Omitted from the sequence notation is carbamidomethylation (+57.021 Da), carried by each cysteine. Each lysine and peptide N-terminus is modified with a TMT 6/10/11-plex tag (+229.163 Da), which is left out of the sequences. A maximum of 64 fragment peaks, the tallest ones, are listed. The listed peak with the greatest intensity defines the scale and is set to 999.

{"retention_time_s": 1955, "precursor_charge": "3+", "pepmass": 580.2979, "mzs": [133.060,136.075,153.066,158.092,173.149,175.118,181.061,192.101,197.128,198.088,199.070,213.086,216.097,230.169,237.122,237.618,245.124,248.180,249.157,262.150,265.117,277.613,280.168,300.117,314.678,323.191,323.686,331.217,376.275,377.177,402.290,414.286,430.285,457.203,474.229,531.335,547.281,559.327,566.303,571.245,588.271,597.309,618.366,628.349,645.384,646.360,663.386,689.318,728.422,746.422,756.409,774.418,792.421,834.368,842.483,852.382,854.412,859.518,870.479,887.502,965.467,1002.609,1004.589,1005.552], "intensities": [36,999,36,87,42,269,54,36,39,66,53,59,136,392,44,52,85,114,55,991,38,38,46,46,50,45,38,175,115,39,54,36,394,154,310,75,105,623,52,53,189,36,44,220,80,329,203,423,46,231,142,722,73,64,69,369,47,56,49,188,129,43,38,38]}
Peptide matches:
  TVESQLYTNPDSR, almost certain, 99%
Formula: C71[13C]4H120N19[15N]O27
Precursor error: -1.0 ppm
Share of listed intensity explained: 83%
Protein's organism: Homo sapiens
Measured neutral mass: 1737.872 Da
Residues the ladder does not order: none
Peak identities: 136.075 immonium Y, 158.092 y1-NH3, 175.118 y1, 198.088 int(SQ-H2O), 213.086 int(PD), 216.097 int(SQ), 230.169 whole tag, 237.122 int(YT-CO), 237.618 y4^2+, 245.124 y2-NH3, 262.150 y2, 265.117 int(YT), 300.117 int(PDS), 331.217 b1, 377.177 y3, 402.290 a2, 430.285 b2, 457.203 y4-NH3, 474.229 y4, 531.335 a3, 559.327 b3, 571.245 y5-NH3, 588.271 y5, 618.366 a4, 628.349 b4-H2O, 646.360 b4, 689.318 y6, 746.422 a5, 756.409 b5-H2O, 774.418 b5, 834.368 y7-H2O, 852.382 y7, 870.479 b6-NH3, 887.502 b6, 965.467 y8

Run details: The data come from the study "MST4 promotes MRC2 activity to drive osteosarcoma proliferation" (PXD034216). The biological source of the sample is Homo sapiens. The sample: strain: SaOS-2; material: osteosarcoma cells; tmt mix: MST4 overexpression and empty vector control, three replicates each. Proteins were digested with trypsin. Note that the data were acquired on Orbitrap Fusion with HCD fragmentation.